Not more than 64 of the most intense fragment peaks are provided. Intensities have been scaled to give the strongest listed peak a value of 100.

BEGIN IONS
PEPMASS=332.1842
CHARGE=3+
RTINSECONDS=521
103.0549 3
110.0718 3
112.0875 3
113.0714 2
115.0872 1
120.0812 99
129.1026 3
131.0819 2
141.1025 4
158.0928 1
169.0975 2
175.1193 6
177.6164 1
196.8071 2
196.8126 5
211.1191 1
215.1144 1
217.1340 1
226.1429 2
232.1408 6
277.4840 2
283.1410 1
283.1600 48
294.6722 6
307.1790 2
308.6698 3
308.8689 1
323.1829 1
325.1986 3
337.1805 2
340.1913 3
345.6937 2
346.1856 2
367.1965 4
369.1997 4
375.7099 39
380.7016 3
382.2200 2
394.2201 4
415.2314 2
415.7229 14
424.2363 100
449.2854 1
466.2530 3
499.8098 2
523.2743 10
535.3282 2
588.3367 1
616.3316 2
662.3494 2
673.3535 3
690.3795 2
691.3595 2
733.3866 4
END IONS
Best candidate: FPARGPHGR (confidence 99%)
Calculated monoisotopic mass: 993.5257 Da
Error: +5.1 ppm
Protein: Cell cycle and apoptosis regulator protein 2 (CCAR2, Q8N163)
Species: Homo sapiens
Ions assigned: y8++ = 424.2363 | immonium F = 120.0812 | y8+++ = 283.1600 | y7++ = 375.7099 | y8-NH3++ = 415.7229 | y5 = 523.2743 | y1 = 175.1193 | y2 = 232.1408 | y7-NH3++ = 367.1965 | y7-NH3 = 733.3866 | y3 = 369.1997 | int. PA-CO = 141.1025 | immonium R-NH3 = 112.0875 | immonium H = 110.0718 | y6++ = 340.1913 | int. PAR = 325.1986 | y4 = 466.2530 | int. PA = 169.0975 | int. PARGPH = 616.3316 | y6-NH3 = 662.3494 | int. PARG = 382.2200 | y1-NH3 = 158.0928 | a2 = 217.1340 | y2-NH3 = 215.1144

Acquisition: Species sampled: Homo sapiens. Sample conditions: strain: HEK293; material: cells; fraction: 07. The protein sample was treated with trypsin for digestion. The fragmentation method was HCD.